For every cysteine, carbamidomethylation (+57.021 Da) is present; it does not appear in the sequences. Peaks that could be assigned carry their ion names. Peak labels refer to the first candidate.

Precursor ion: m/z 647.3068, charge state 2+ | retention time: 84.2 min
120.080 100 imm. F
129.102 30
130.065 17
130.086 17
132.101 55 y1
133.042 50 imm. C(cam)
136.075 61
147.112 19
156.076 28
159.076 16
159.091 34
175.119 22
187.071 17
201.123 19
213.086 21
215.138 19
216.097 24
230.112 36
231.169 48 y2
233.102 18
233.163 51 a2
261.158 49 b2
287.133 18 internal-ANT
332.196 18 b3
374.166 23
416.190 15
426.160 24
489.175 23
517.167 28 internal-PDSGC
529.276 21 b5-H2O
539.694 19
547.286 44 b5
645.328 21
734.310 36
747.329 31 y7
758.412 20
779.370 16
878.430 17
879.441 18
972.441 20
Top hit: IFANTPDSGCVL
Match probability: 85%
Modifications: only the fixed ones; Molecular formula: C56H88N14O19S; Monoisotopic mass: 1292.6071 Da; Precursor mass error: -6.2 ppm; Share of listed intensity explained: 44%; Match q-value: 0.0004; From protein: ATP-dependent 6-phosphofructokinase, muscle type (Pfkm, P47857); Location: 700-711; Protein's organism: Mus musculus; Measured neutral mass: 1292.599 Da; Specificity: one end was not made by the enzyme

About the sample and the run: The specimen is from Mus musculus. The sample: strain: C57BL/6J; material: quadriceps muscle; extract: multiplexed kinase inhibitor bead enrichment. Digestion protease: trypsin. The instrument was Q Exactive HF, and the fragmentation method was HCD.